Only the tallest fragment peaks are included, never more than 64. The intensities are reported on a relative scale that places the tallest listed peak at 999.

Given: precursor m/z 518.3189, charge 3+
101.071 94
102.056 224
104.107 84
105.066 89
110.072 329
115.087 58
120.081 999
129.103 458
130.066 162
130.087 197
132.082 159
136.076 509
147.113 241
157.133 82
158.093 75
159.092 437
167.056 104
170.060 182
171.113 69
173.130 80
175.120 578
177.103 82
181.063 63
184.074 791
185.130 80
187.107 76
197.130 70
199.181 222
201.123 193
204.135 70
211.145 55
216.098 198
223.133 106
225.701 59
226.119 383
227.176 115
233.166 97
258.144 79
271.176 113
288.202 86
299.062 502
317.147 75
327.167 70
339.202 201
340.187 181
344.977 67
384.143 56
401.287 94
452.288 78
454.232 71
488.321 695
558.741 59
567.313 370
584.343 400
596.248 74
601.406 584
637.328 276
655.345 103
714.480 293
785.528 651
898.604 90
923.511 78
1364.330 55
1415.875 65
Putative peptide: SQTPQLIALLSIIR (99%)
Molecular formula: C70H125N19O20
Share of listed intensity explained: 33%
Backbone bonds with an ion: 10 of 13
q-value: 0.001
Protein's organism: Neurospora crassa
Neutral mass: 1551.935 Da
Specificity: one end was not made by the enzyme
Stretches of unproven order: S1-Q2, P4-L6
Assigned peaks: {"175.120": "y1", "288.202": "y2", "401.287": "y3", "488.321": "y4", "601.406": "y5", "714.480": "y6", "785.528": "y7", "898.604": "y8", "216.098": "b2", "317.147": "b3", "655.345": "b6", "158.093": "y1-NH3", "271.176": "y2-NH3", "637.328": "b6-H2O", "327.167": "int QTP", "339.202": "int PQL", "452.288": "int PQLI", "101.071": "Q immonium"}

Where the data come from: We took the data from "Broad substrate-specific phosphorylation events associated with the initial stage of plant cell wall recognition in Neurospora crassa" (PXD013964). Species sampled: Neurospora crassa. Sample conditions: strain: FGSC 2489; genotype: wild type; medium: Vogel's salts, pre-grown on 2% sucrose; treatment: cellobiose; dose: 0.5%; time: 2 minute. Proteins were digested with trypsin. Source instrument: Q Exactive.